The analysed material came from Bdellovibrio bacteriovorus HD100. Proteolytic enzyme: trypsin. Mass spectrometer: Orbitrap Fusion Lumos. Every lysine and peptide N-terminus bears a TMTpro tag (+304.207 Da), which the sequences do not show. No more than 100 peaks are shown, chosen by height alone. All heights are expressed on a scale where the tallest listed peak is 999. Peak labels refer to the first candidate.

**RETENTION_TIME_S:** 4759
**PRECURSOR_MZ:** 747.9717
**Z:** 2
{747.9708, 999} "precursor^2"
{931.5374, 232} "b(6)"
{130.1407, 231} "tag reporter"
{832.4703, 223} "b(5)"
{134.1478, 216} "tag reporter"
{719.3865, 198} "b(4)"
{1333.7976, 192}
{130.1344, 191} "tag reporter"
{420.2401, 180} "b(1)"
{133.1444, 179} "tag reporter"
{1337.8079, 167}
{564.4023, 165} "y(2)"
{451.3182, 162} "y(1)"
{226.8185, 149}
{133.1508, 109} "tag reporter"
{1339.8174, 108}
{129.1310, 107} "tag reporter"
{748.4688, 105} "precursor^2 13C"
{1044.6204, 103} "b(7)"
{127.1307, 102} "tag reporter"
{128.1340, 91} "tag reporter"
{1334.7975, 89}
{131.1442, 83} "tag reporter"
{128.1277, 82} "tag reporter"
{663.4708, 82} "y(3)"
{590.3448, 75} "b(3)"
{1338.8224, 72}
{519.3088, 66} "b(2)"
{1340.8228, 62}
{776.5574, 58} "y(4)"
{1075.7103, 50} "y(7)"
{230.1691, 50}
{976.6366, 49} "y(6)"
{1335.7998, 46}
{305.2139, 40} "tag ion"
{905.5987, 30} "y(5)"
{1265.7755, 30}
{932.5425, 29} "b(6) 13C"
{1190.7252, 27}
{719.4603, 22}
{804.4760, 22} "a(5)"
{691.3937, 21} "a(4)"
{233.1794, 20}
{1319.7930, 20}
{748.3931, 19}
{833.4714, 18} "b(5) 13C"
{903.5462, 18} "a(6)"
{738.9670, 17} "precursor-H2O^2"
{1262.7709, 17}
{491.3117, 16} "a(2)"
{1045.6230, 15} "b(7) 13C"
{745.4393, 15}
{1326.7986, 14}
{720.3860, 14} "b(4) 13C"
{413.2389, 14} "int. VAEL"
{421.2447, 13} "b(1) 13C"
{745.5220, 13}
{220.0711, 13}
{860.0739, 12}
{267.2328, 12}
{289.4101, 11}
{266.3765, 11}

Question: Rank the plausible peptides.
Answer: DVAELVLK
How sure: 99%
Other possibilities: none in contention

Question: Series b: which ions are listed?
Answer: b1, b2, b3, b4, b5, b6 and b7.